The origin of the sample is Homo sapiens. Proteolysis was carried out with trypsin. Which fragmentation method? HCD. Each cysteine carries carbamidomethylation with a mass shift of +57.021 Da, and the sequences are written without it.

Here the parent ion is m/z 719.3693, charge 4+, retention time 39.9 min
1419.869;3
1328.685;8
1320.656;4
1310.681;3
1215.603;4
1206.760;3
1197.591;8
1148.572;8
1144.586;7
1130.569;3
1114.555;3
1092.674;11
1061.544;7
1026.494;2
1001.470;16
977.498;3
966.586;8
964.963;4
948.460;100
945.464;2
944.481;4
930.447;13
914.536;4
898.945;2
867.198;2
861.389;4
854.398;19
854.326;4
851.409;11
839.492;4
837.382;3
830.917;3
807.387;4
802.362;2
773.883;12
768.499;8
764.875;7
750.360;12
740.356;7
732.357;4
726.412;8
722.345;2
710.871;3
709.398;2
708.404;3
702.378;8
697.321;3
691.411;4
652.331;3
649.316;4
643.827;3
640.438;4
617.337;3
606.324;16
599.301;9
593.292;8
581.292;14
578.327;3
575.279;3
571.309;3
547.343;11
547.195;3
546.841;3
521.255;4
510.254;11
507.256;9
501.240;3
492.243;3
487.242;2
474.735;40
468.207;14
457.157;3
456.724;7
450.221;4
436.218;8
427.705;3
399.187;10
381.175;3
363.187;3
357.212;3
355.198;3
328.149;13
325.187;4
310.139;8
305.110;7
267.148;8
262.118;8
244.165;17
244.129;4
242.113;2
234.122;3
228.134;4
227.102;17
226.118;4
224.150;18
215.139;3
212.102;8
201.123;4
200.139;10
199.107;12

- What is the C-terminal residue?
  Lysine, K.

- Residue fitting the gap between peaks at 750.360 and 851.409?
  Subtraction gives 101.049, which matches the residue mass of threonine (T) (101.048).

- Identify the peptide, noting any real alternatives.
  #1 DKYSVFNFLTLPETASLPTTQASSEK - 0.99

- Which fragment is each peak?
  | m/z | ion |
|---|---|
| 948.460 | y9 |
| 474.735 | y9^2+ |
| 854.398 | b7 |
| 227.102 | b2-17 |
| 1001.470 | b8 |
| 328.149 | PET internal |
| 930.447 | y9-18 |
| 773.883 | y15^2+ |
| 750.360 | y7 |
| 199.107 | PT internal |
| 851.409 | y8 |
| 399.187 | PETA internal |
| 599.301 | b10-18^2+ |
| 1148.572 | y11 |
| 593.292 | b5 |
| 262.118 | FN internal |
| 1328.685 | b11 |
| 1197.591 | b10-18 |
| 310.139 | PET-18 internal |
| 764.875 | y15-18^2+ |
| 740.356 | b6 |
| 1061.544 | y10 |
| 1215.603 | b10 |
| 649.316 | y6 |
| 244.129 | b2 |
| 1320.656 | y13 |
| 226.118 | b2-18 |
| 201.123 | SL internal |
| 521.255 | y5 |
| 732.357 | y7-18 |
| 450.221 | y4 |
| 837.382 | b7-17 |
| 575.279 | b5-18 |
| 1310.681 | b11-18 |
| 363.187 | y3 |
| 1130.569 | y11-18 |
| 215.139 | LT internal |
| 1114.555 | b9 |
| 427.705 | b7^2+ |
| 234.122 | FN-28 internal |
| 501.240 | b8^2+ |
| 722.345 | b6-18 |
| 898.945 | b16-17^2+ |

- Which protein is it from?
  G patch domain-containing protein 1 (GPATCH1, Q9BRR8), residues 643 to 668.

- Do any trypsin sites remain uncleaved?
  1, on the C-terminal side of K2.